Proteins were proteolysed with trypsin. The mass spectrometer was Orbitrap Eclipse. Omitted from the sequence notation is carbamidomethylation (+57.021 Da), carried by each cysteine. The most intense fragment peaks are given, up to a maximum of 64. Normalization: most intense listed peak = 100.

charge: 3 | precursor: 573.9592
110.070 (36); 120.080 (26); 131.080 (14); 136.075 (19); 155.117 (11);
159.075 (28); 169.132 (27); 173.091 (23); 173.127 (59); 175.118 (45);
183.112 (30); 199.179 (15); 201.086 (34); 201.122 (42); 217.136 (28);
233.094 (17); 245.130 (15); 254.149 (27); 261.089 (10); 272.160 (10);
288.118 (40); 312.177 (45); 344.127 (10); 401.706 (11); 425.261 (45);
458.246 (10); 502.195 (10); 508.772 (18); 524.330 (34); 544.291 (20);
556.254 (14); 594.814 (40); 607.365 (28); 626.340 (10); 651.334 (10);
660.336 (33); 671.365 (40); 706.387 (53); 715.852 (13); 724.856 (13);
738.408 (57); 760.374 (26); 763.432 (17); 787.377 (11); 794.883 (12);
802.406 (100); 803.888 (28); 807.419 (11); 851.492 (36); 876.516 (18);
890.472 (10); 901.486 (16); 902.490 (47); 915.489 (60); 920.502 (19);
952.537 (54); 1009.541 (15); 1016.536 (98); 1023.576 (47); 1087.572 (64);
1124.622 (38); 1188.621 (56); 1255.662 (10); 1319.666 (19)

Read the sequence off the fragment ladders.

The neutral mass calculated from the precursor m/z 573.9592 and charge 3+ is 1718.856 Da.

y fragments, read from the C-terminus, starting with one water and one proton (19.018):
y1 175.118: +156.100 = R
y2 312.177: +137.059 = H
y3 425.261: +113.084 = L/I
y4 524.330: +99.069 = V
y5 671.365: +147.035 = M(+15.99)
y6 802.406: +131.041 = M
y7 915.489: +113.083 = L/I
y8 1016.536: +101.047 = T
y9 1087.572: +71.036 = A
y10 1188.621: +101.049 = T
y11 1319.666: +131.045 = M
How far from the last y ion to MH+? 400.20 = an open gap

b series from the N-terminal end, starting value H+ (1.007):
b2 201.122: +200.115 = a mass that would fit L/I + S, or T + V
b3 272.160: +71.038 = A

Joining the ladders at b 272.160 and y 1319.666: 129.04 = E

Together the steps give [200.115 Da]AEMTATLMM(ox)VLHR, with each open stretch written as its mass. L stands for leucine or isoleucine, which have the same mass.

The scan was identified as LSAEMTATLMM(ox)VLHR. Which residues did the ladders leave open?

200.115 Da is LS, whose residues add up to 200.116.
Whole peptide: calculated 1718.852 Da, measured 1718.856.

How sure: 0.98
Matched peaks:
y1+ +R	175.118
y2+ +H	312.177
y3+ +L	425.261
y4+ +V	524.330
y5+ +M(ox)	671.365
y6+ +M	802.406
y6++	401.706
y7+ +L	915.489
y7++	458.246
y8+ +T	1016.536
y8++	508.772
y9+ +A	1087.572
y9++	544.291
y10+ +T	1188.621
y10++	594.814
y11+ +M	1319.666
y11++	660.336
y12++ +E	724.856
y13++ +A	760.374
y14++ +S	803.888
b2+ +LS	201.122
b3+ +A	272.160
y5-CH4SO+	607.365
y6-CH4SO+	738.408
y7-CH4SO+	851.492
y8-CH4SO+	952.537
y9-CH4SO+	1023.576
y10-CH4SO+	1124.622
y11-CH4SO+	1255.662
y11-H2O++	651.334
y12-H2O++	715.852
y14-H2O++	794.883
b2-H2O+	183.112
b3-H2O+	254.149
a2+	173.127
internal SA-CO	131.080
internal SA	159.075
internal TA	173.091
internal AE	201.086
internal LM-CO	217.136
internal MT	233.094
internal LM	245.130
internal EM	261.089
internal SAE	288.118
imm(H)	110.070